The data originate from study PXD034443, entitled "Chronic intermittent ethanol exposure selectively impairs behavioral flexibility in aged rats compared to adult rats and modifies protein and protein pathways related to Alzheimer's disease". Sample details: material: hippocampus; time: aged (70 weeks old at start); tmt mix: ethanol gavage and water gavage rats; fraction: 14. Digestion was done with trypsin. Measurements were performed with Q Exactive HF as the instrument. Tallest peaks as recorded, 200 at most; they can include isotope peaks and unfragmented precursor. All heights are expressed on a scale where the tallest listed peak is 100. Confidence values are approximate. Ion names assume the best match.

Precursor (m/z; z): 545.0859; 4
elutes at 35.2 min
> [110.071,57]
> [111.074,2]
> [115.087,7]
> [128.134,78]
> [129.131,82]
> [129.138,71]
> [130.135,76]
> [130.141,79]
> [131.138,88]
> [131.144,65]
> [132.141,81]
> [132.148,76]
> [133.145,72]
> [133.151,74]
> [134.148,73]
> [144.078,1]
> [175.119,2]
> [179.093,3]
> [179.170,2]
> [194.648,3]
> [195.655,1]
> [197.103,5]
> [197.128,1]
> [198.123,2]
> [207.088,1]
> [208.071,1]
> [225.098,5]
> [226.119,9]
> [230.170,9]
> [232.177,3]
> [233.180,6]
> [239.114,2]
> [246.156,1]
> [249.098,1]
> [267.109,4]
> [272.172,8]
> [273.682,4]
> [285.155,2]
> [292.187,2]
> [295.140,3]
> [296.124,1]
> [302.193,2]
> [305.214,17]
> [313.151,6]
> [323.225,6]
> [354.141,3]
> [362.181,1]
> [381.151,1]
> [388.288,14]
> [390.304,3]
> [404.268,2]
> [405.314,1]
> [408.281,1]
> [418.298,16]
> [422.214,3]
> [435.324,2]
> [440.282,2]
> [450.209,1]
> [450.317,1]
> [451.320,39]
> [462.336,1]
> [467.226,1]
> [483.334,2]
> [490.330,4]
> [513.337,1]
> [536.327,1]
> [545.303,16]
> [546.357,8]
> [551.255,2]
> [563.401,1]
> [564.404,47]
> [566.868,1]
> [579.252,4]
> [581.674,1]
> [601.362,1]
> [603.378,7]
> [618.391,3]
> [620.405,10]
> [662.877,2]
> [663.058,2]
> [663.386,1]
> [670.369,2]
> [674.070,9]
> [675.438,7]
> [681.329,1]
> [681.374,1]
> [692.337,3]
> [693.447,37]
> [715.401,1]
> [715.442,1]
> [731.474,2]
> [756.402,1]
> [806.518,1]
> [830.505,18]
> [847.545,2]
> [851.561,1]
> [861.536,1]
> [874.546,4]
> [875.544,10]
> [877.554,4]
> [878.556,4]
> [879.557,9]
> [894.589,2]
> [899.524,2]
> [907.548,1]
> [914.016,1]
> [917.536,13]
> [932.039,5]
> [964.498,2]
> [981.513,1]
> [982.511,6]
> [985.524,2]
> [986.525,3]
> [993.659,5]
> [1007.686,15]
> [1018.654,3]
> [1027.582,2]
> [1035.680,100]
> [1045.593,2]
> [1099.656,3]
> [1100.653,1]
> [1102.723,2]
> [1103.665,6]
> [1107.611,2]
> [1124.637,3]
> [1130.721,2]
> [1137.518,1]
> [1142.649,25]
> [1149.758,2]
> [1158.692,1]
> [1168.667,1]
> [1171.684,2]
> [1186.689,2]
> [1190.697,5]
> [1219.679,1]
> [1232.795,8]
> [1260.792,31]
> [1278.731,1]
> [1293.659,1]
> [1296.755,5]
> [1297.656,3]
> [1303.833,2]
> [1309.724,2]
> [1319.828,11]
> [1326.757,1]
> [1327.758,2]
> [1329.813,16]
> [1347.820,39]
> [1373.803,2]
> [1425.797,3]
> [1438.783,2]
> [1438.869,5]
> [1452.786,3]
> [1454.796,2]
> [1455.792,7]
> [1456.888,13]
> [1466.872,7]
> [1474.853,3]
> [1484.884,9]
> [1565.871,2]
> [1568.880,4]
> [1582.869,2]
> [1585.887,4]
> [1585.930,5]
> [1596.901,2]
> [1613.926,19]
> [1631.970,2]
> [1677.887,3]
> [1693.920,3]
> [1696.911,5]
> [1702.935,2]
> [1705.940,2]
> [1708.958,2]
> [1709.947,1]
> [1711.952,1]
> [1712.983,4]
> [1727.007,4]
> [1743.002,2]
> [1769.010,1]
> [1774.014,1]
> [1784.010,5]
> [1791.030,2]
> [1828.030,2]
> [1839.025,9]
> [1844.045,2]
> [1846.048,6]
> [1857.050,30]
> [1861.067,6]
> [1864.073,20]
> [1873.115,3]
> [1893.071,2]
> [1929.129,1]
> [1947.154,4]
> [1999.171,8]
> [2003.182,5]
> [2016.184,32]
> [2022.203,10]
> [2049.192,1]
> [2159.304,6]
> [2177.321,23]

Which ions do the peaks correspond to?
y1 +K[+304.2071] (451.320); y2 +L (564.404); y3 +E (693.447); y4 +H (830.505); y5 +S (917.536); y6 +Q (1045.593); y7 +P (1142.649); y9 +GK[+304.2071] (1631.970); b1 +[+304.2071]-L (418.298); b3 +QG (603.378); b4 +K[+304.2071] (1035.680); b5^2+ +P (566.868); b6 +Q (1260.792); b7 +S (1347.820); b8 +H (1484.884); b9 +E (1613.926); b10 +L (1727.007); y3-H2O (675.438); y5-H2O (899.524); y6-H2O (1027.582); y7-H2O (1124.637); y10-NH3 (1743.002); b4-NH3 (1018.654); b7-H2O (1329.813); b8-H2O (1466.872); b9-NH3 (1596.901); a1 (390.304); a4 (1007.686); a6 (1232.795); a7 (1319.828); a8 (1456.888); a9 (1585.930); precursor (2177.321); int(SH-CO) (197.103); int(PQ-CO) (198.123); int(SH-H2O) (207.088); int(SH) (225.098); int(PQ) (226.119); int(HE-CO) (239.114); int(HE-H2O) (249.098); int(HE) (267.109); int(PQS-H2O) (295.140); int(PQS) (313.151); int(SHE) (354.141); int(PQSH) (450.209); int(GK[+304.2071]-CO) (462.336); int(SHEL) (467.226); int(GK[+304.2071]) (490.330); int(PQSHE) (579.252); int(QGK[+304.2071]) (618.391); int(PQSHEL) (692.337); int(QGK[+304.2071]P) (715.442); H immonium (110.071); tag ion (305.214); reporter (128.134); reporter (129.131); reporter (129.138); reporter (130.135); reporter (130.141); reporter (131.138); reporter (131.144); reporter (132.141); reporter (132.148); reporter (133.145); reporter (133.151); reporter (134.148); H immonium 13C (111.074)

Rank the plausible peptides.
[+304.2071]-LQGK[+304.2071]PQSHELK[+304.2071]
Estimated confidence: 99%
Competing matches: n/a